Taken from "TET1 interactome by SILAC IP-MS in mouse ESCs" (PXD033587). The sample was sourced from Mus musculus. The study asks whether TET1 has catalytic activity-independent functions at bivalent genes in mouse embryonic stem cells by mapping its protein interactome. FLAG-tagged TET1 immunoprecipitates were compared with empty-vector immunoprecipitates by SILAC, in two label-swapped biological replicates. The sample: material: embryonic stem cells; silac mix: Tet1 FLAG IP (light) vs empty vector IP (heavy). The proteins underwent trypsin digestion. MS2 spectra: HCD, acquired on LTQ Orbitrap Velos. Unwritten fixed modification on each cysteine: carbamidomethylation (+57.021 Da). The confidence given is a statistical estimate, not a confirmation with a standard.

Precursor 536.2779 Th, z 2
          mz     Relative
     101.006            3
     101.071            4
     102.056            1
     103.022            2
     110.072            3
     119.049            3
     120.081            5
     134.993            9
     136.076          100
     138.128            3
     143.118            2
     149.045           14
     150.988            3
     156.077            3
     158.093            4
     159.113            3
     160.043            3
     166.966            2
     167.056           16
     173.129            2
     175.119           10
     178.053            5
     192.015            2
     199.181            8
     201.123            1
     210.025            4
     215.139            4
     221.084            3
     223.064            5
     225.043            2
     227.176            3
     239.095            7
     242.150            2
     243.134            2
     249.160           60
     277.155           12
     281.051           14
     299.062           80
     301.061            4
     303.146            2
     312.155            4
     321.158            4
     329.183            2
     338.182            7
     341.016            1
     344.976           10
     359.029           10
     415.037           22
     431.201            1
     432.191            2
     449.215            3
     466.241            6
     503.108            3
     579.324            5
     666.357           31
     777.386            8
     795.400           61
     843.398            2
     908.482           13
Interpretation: YLESLQYR
Posterior probability: 0.99
Other contenders: -
Mass error: +1.5 ppm
Matched intensity: 56%
Bond coverage: 7 of 7
Protein: E3 ubiquitin-protein ligase TRIM35 (Trim35, Q8C006)
Species: Mus musculus
Neutral mass: 1070.541 Da
Order not fixed by the main ion series: none
Labelled peaks: {"101.071": "Q immonium", "102.056": "E immonium", "136.076": "Y immonium", "158.093": "y1-NH3", "173.129": "internal SL-CO", "175.119": "y1", "201.123": "internal SL", "215.139": "internal LE-CO", "242.150": "internal LQ", "243.134": "internal LE", "249.160": "a2", "277.155": "b2", "321.158": "y2-NH3", "329.183": "internal SLQ", "338.182": "y2", "449.215": "y3-NH3", "466.241": "y3", "579.324": "y4", "666.357": "y5", "777.386": "y6-H2O", "795.400": "y6", "908.482": "y7"}